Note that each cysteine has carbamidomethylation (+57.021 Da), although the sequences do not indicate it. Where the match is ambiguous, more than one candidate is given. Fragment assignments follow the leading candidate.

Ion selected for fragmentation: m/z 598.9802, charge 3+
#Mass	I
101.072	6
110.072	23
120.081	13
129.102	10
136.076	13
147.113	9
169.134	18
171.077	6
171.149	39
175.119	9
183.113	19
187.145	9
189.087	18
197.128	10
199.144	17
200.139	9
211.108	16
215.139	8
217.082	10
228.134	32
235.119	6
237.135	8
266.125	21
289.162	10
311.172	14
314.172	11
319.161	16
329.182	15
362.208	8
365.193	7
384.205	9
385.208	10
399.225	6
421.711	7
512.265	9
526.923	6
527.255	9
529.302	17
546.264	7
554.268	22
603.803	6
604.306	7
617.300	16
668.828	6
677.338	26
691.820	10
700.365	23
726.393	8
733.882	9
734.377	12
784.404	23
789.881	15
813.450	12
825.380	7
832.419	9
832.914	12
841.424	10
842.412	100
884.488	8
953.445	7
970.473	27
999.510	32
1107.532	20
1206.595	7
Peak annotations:
175.119	y1 +R
289.162	y2 +N
546.264	y4 +QE
617.300	y5 +A
842.412	y7 +PQ
421.711	y7++
970.473	y8 +Q
1107.532	y9 +H
554.268	y9++
1206.595	y10 +V
603.803	y10++
677.338	y11++ +F
733.882	y12++ +L
784.404	y13++ +T
841.424	y14++ +N
228.134	b2 +LN
329.182	b3 +T
825.380	y7-NH3
953.445	y8-NH3
668.828	y11-NH3++
832.419	y14-H2O++
832.914	y14-NH3++
211.108	b2-NH3
311.172	b3-H2O
200.139	a2
187.145	internal TL-CO
197.128	internal TL-H2O
215.139	internal TL
237.135	internal VH
266.125	internal HQ
362.208	internal TLF
365.193	internal VHQ
384.205	internal FVH
512.265	internal FVHQ
101.072	Imm-Q
110.072	Imm-H
120.081	Imm-F
604.306	y10++ iso1
734.377	y12++ iso1
Best hit: LNTLFVHQPQAQENR (almost certain)
Modified residues: none | Calculated mass: 1793.9173 Da | Precursor mass error: +0.8 ppm | Intensity explained: 62% | Cleavages seen: 12 of 14 | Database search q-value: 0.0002 | Protein match: Nuclear protein, coactivator of histone transcription (NPAT, A0A8V0XE31) | Residues whose order the peaks leave open: P9-Q10, Q12-E13

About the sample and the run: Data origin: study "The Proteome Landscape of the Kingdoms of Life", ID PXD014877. Conditions of this sample: organism: Gallus gallus; fraction: high-pH fraction 7. The digest was prepared with trypsin. Precursors were fragmented using HCD; instrument: Q Exactive.